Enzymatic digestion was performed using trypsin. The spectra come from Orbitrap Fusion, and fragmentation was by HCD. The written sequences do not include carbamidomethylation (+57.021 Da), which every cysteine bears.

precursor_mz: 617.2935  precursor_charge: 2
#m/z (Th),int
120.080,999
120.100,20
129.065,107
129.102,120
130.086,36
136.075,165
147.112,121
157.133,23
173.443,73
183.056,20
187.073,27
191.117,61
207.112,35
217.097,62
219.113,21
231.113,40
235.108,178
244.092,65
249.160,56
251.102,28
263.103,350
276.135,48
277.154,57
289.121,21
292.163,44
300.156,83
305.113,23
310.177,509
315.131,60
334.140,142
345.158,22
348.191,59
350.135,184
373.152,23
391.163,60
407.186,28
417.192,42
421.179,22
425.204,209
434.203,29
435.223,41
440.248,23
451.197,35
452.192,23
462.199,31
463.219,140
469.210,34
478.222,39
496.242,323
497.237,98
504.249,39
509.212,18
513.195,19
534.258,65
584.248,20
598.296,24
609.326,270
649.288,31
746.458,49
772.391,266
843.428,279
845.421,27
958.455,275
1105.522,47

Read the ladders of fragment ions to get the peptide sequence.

Precursor m/z 617.2935, charge 2+, neutral mass 1232.572 Da.

y ladder as read from the C-terminus, with water plus a proton (19.018) as the base:
y1 147.112: +128.094 = K
y2 310.177: +163.065 = Y
y3 425.204: +115.027 = D
y4 496.242: +71.038 = A
y5 609.326: +113.084 = L/I
y6 772.391: +163.065 = Y
y7 843.428: +71.037 = A
y8 958.455: +115.027 = D
y9 1105.522: +147.067 = F
Subtracting the last y ion from MH+: 128.06 = possibly Q, or A + G (order not shown)

With a proton (1.007) as the starting point, the b ladder from the N-terminus reads:
b(n) 129.065: +128.058 = possibly Q, or A + G (order not shown)
b(n) 276.135: +147.070 = F
b(n) 391.163: +115.028 = D
b(n) 462.199: +71.036 = A

Partial sequence: <128.058>FDAYLADYK. L is written for L/I.

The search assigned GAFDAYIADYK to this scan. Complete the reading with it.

The gap of 128.058 is GA, calculated 128.059.
Total: 1232.571 Da calculated, 1232.572 Da from the precursor.

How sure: secure, 99%
Fragment assignments:
  120.08 imm. F
  129.07 b(2)
  129.10 y(1)-H2O
  130.09 y(1)-NH3
  136.08 imm. Y
  147.11 y(1)
  187.07 internal-DA
  191.12 internal-AF-CO
  207.11 internal-AY-CO
  219.11 internal-AF
  235.11 internal-AY
  249.16 internal-YI-CO
  263.10 internal-FD
  276.14 b(3)
  277.15 internal-YI
  300.16 internal-IAD
  310.18 y(2)
  334.14 internal-AFD
  348.19 internal-AYI
  350.14 internal-DAY
  373.15 b(4)-H2O
  391.16 b(4)
  425.20 y(3)
  434.20 a(5)
  462.20 b(5)
  463.22 internal-DAYI
  496.24 y(4)
  609.33 y(5)
  772.39 y(6)
  843.43 y(7)
  958.46 y(8)
  1105.52 y(9)